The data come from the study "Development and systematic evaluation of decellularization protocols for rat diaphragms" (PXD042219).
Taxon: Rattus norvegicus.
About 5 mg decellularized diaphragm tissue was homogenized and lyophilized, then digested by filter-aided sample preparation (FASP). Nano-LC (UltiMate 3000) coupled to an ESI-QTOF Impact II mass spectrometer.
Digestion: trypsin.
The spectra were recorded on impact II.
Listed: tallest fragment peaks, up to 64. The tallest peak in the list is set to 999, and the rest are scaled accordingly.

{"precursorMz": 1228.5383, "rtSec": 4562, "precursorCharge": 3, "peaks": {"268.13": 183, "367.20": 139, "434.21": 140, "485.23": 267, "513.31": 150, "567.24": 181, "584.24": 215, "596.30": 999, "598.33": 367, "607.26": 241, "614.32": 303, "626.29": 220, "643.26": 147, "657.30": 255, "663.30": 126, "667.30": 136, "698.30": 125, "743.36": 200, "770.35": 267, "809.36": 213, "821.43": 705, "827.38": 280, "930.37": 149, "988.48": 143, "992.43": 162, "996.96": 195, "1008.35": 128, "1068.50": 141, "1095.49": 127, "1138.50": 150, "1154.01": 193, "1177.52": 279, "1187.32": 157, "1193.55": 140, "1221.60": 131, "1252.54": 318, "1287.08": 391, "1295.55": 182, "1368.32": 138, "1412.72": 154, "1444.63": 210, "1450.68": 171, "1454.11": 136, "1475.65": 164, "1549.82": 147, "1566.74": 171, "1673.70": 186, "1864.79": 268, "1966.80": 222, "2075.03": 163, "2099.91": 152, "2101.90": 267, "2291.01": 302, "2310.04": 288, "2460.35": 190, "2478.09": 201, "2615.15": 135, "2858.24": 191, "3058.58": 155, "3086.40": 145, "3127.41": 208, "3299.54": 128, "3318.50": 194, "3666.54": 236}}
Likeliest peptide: GSQGSQGPAGPP(ox)GP(ox)P(ox)GPP(ox)GPP(ox)GVSGGGYDFGFEGDFYR
ID confidence: 15%
Other possibilities: GSQGSQGPAGP(ox)P(ox)GPP(ox)GPP(ox)GPP(ox)GVSGGGYDFGFEGDFYR (10%)
Interpreted peaks for the leading candidate: y5 657.30, y10 1252.54, y15 1673.70, y22++ 1154.01, y25++ 1295.55, b9 770.35, b10 827.38, b7-H2O 584.24, b10-H2O 809.36